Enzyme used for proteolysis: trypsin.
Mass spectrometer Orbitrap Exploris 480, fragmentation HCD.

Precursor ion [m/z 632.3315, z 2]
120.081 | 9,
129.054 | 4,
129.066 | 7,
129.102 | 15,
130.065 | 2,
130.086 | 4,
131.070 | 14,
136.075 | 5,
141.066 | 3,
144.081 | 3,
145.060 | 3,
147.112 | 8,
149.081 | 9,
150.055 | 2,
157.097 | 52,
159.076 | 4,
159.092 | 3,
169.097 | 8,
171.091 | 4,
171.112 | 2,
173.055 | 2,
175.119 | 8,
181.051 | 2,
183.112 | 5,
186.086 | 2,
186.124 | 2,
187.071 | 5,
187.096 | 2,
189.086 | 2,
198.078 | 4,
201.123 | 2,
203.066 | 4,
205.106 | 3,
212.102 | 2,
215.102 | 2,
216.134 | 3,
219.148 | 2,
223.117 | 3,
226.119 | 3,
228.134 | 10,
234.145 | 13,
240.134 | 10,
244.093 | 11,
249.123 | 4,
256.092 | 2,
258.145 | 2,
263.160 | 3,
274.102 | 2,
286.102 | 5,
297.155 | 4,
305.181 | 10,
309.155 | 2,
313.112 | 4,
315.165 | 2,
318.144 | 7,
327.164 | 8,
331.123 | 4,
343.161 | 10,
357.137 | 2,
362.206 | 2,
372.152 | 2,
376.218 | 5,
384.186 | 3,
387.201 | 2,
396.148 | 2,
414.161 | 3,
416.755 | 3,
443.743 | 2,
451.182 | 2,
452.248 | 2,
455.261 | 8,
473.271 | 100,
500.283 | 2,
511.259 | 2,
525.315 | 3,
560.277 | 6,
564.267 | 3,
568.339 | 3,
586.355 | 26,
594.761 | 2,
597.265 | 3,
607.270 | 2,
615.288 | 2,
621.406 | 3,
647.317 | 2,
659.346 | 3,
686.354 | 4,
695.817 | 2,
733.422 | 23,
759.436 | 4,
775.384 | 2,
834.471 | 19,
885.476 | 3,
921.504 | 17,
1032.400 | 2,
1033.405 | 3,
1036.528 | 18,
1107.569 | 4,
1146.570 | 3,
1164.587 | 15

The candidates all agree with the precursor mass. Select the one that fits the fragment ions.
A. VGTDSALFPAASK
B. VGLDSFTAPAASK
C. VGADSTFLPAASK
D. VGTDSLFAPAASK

VGADSTFLPAASK, option C.

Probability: 99%
Interpreted peaks: 473.271 = y5, 157.097 = b2, 586.355 = y6, 733.422 = y7, 834.471 = y8, 1036.528 = y10, 921.504 = y9, 129.102 = a2, 1164.587 = y12, 234.145 = y2, 244.093 = internal GAD, 240.134 = internal PAA, 343.161 = b4, 305.181 = y3, 228.134 = b3, 120.081 = imm. F, 327.164 = internal PAAS, 147.112 = y1, 455.261 = y5-H2O, 169.097 = internal PA, 129.066 = internal GA, 376.218 = y4, 187.071 = internal AD, 249.123 = internal TF, 203.066 = internal DS, 331.123 = internal GADS, 130.086 = y1-NH3, 1107.569 = y11, 159.076 = internal AS, 141.066 = internal AS-H2O, 568.339 = y6-H2O, 216.134 = y2-H2O, 1146.570 = y12-H2O, 315.165 = a4, 451.182 = internal DSTF, 256.092 = internal ADS-H2O, 452.248 = y9-H2O++, 189.086 = internal ST, 362.206 = internal TFL, 274.102 = internal ADS